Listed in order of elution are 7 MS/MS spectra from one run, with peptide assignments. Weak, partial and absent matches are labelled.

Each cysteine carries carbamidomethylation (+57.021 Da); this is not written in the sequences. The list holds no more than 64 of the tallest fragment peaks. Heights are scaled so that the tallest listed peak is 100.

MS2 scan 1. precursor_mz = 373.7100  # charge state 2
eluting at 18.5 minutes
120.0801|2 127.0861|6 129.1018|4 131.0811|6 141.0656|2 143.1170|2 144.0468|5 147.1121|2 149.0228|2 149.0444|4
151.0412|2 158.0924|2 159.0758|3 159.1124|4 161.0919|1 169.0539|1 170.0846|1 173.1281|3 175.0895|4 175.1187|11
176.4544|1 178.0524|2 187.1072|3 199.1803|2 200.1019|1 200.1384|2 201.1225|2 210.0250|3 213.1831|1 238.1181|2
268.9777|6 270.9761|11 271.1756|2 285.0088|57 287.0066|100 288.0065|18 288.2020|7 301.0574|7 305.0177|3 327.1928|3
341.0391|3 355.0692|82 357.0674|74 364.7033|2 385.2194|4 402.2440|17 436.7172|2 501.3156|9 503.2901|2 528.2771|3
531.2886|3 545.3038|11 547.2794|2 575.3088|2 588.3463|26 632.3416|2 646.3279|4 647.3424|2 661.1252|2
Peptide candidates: {"GTSVNIR": "highly likely"}
Elemental formula: C30H55N11O11; Precursor error: -3.8 ppm; Order not fixed by the main ion series: G1-T2
Peak labels: 588.3463 [y(5)] | 402.2440 [y(3)] | 175.1187 [y(1)] | 501.3156 [y(4)] | 288.2020 [y(2)] | 131.0811 [a(2)] | 385.2194 [y(3)-NH3] | 159.0758 [b(2)] | 158.0924 [y(1)-NH3] | 271.1756 [y(2)-NH3] | 141.0656 [b(2)-H2O] | 364.7033 [precursor-H2O^2]

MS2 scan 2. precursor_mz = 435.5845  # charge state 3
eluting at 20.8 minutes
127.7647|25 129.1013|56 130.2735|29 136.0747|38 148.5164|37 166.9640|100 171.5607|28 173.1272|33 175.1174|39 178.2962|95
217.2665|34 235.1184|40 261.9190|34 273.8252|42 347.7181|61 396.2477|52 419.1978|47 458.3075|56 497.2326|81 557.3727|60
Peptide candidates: {"QAAKDPHVLAVR": "highly likely"}
Elemental formula: C57H97N19O16; Precursor error: -3.4 ppm; Order not fixed by the main ion series: Q1-D5, L9-V11
Peak labels: 497.2326 [b(5)-NH3] | 347.7181 [y(6)^2] | 557.3727 [y(5)] | 458.3075 [y(4)] | 396.2477 [y(7)^2] | 175.1174 [y(1)]

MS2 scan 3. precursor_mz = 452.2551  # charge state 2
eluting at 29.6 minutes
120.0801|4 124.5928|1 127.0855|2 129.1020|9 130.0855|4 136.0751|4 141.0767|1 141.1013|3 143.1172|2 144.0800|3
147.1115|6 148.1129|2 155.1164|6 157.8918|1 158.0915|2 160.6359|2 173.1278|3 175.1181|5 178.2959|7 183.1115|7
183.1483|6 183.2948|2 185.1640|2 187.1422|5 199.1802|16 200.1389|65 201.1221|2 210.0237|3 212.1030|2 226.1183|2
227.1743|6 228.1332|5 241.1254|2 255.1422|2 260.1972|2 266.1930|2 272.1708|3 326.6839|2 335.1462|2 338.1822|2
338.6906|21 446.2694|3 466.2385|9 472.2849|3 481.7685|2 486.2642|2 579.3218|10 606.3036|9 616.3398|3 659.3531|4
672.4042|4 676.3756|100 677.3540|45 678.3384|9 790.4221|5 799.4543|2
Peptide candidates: {"NIPLQYR": "more likely than not"}
Peak labels: 676.3756 [y(5)] | 200.1389 [a(2)] | 338.6906 [y(5)^2] | 579.3218 [y(4)] | 466.2385 [y(3)] | 175.1181 [y(1)] | 228.1332 [b(2)] | 136.0751 [imm Y] | 659.3531 [y(5)-NH3] | 338.1822 [y(2)] | 158.0915 [y(1)-NH3]

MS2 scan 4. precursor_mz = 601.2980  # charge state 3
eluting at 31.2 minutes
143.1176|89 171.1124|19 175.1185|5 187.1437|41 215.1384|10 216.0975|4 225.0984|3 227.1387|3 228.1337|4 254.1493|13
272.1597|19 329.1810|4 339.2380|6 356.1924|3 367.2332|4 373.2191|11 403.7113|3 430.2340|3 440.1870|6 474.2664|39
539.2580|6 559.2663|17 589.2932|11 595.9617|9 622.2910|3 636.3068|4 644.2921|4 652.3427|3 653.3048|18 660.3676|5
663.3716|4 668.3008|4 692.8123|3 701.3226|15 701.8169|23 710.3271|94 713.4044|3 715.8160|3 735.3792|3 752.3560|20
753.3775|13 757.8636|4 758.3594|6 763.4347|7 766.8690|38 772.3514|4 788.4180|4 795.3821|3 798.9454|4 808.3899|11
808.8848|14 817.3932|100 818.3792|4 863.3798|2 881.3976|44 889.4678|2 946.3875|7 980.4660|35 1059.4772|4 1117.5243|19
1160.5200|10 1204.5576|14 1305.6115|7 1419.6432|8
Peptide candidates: {"EQRPELCTGAGTVLDR": "more likely than not"}
Peak labels: 753.3775 [b(6)] | 660.3676 [y(6)] | 175.1185 [y(1)] | 788.4180 [y(8)] | 713.4044 [y(7)-H2O] | 735.3792 [b(6)-H2O] | 622.2910 [b(5)-H2O] | 889.4678 [y(9)]

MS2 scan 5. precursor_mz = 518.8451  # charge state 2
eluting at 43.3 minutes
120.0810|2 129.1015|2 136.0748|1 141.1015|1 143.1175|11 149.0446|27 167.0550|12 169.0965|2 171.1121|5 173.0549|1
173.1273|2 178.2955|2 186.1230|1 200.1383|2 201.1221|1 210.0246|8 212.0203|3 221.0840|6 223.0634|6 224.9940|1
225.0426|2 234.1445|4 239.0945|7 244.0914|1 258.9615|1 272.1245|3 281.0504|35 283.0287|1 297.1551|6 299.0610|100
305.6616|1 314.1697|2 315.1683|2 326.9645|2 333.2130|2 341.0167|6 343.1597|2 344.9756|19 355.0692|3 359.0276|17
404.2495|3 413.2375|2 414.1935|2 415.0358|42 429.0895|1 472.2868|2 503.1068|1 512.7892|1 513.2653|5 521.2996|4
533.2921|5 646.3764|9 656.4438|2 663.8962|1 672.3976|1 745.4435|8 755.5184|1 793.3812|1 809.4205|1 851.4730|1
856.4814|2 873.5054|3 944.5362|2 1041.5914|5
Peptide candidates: no confident match

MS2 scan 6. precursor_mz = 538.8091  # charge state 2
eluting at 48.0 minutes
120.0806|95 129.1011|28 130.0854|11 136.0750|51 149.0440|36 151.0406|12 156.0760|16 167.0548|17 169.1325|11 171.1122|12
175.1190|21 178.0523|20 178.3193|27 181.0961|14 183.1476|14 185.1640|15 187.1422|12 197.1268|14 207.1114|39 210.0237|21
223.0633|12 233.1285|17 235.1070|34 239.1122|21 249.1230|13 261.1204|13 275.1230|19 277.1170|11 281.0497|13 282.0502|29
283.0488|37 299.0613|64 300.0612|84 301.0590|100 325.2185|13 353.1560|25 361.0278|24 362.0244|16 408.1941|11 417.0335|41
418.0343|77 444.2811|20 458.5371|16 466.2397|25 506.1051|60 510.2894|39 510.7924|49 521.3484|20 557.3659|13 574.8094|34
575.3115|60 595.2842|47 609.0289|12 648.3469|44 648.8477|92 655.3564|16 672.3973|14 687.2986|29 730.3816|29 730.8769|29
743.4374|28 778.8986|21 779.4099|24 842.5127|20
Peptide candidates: {"SFVWIPSIK": "more likely than not"}
Peak labels: 120.0806 [imm F] | 207.1114 [a(2)] | 235.1070 [b(2)] | 730.3816 [b(6)] | 743.4374 [y(6)] | 129.1011 [y(1)-H2O] | 842.5127 [y(7)] | 444.2811 [y(4)] | 557.3659 [y(5)] | 130.0854 [y(1)-NH3]

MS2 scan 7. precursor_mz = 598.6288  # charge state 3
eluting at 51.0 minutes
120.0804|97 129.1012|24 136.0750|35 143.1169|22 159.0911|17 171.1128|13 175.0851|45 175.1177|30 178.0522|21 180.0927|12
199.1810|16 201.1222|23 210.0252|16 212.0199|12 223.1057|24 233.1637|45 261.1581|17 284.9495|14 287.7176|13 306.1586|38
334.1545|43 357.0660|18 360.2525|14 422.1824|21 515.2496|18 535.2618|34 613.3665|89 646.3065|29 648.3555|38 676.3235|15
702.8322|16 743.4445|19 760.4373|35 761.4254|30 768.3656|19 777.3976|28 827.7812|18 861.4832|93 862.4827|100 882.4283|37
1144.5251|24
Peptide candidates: {"LFELFDFYESEAKR": "highly likely"}
Elemental formula: C85H120N18O25; Precursor error: -1.5 ppm; Order not fixed by the main ion series: L1-F2, Y8-K13
Peak labels: 120.0804 [imm F] | 233.1637 [a(2)] | 882.4283 [y(7)] | 136.0750 [imm Y] | 175.1177 [y(1)] | 646.3065 [y(10)^2] | 1144.5251 [y(9)] | 515.2496 [y(8)^2] | 261.1581 [b(2)] | 702.8322 [y(11)^2]

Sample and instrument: The protease used was trypsin. Tandem mass spectra were obtained on LTQ Orbitrap Elite by means of HCD fragmentation.